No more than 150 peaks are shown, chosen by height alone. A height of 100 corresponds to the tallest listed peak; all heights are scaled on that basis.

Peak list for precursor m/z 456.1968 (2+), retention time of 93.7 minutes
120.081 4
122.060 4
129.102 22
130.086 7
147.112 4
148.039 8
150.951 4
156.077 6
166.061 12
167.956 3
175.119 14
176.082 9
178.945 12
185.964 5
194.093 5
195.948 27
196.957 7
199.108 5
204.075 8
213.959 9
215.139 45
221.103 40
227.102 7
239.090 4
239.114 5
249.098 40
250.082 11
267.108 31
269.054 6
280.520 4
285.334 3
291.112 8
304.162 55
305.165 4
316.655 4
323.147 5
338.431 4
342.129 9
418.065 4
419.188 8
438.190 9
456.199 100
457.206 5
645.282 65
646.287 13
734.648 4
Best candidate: EHPEDER, fairly confident
Modifications: none
Error: +1.1 ppm
Matched intensity: 54%
Protein: adenosine deaminase (AFUA_3G15090, Q4WZ26)
Position in protein: 90-96
Neutral mass: 910.379 Da
Stretches of unproven order: E1-H2, P3-E4
Annotation: y1 = 175.12; internal PE-CO = 199.11; internal PE = 227.10; a2 = 239.11; b2-H2O = 249.10; b2 = 267.11; y2 = 304.16; y2 isotope = 305.17; y5(2+) = 323.15; internal PED = 342.13; y3 = 419.19; prec(2+) = 456.20; y5 = 645.28; y5 isotope = 646.29

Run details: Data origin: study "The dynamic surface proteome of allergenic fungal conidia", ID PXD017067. Sample details: strain: CEA10; material: resting conidia. The proteins underwent trypsin digestion. Source instrument: Q Exactive.